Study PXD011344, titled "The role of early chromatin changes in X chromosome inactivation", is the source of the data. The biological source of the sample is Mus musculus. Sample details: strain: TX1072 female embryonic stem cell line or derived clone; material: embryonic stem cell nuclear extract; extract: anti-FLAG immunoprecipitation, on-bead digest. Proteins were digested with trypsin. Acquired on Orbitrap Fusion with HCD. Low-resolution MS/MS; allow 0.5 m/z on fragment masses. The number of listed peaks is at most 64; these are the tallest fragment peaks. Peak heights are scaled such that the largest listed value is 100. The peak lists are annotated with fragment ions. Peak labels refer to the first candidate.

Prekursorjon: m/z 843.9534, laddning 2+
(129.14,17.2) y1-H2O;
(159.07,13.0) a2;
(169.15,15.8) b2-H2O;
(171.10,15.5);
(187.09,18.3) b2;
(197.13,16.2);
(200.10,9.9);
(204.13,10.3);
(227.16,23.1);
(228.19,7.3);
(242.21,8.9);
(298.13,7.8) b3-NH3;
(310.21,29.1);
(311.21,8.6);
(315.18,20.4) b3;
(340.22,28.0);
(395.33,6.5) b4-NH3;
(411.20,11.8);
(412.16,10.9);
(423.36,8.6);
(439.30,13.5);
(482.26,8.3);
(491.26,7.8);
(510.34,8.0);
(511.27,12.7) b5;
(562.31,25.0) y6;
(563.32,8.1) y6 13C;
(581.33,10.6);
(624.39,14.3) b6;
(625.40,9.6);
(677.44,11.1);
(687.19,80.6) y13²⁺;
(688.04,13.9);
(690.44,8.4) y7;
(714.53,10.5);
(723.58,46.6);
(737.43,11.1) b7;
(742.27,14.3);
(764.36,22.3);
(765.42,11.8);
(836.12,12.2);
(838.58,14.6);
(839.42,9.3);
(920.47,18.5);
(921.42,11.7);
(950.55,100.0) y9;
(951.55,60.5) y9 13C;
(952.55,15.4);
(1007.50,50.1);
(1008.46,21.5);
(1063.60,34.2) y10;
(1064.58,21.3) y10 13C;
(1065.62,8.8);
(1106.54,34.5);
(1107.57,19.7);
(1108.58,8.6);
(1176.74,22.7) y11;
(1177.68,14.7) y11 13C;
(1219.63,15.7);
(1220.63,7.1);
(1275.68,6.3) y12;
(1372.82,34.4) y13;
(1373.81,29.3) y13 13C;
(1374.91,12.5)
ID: DAQPVLLPYKPSGSSK
Confidence in the match: 99%
Not ruled out: none close
Modified residues: none; Molecular formula: C76H123N19O24; Explained intensity: 48%; Bond coverage: 8 of 15; Organism: Mus musculus; Observed mass: 1685.892 Da